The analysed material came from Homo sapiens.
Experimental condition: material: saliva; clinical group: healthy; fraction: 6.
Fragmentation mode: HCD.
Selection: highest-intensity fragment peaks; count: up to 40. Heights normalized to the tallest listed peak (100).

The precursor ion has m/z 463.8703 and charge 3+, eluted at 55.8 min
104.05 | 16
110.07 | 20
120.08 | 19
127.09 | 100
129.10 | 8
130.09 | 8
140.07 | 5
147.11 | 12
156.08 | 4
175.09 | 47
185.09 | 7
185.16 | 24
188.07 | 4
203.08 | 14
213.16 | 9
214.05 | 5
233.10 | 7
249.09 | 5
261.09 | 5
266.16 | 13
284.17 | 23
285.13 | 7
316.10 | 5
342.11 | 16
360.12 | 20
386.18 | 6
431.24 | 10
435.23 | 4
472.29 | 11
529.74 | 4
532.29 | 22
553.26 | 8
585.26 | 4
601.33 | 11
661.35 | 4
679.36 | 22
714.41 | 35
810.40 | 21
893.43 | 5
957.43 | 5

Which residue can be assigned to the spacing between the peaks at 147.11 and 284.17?
Gap 137.06: histidine (H), residue mass 137.06.

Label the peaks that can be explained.
147.11 y1; 284.17 y2; 431.24 y3; 532.29 y4; 679.36 y5; 810.40 y6; 957.43 y7; 529.74 y8(2+); 203.08 b2; 129.10 y1-H2O; 130.09 y1-NH3; 266.16 y2-H2O; 661.35 y5-H2O; 893.43 y7-CH4SO; 585.26 y9-H2O(2+); 175.09 a2; 233.10 int ME-CO; 249.09 int TM[Oxidation]; 261.09 int ME; 285.13 int FH; 386.18 int TFH; 104.05 immonium M; 110.07 immonium H; 120.08 immonium F

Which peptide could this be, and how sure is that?
AMETM[Oxidation]MFTFHK, probability 0.95

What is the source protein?
Protein S100-A10 (S100A10, P60903), residues 8 to 18.

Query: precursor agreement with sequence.
Calculated m/z 463.8715 implies an error of -2.6 ppm.

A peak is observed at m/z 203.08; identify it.
m/z 203.08 is due to b2, that is, the first 2 residues (AM), charge 1+.

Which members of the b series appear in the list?
b2.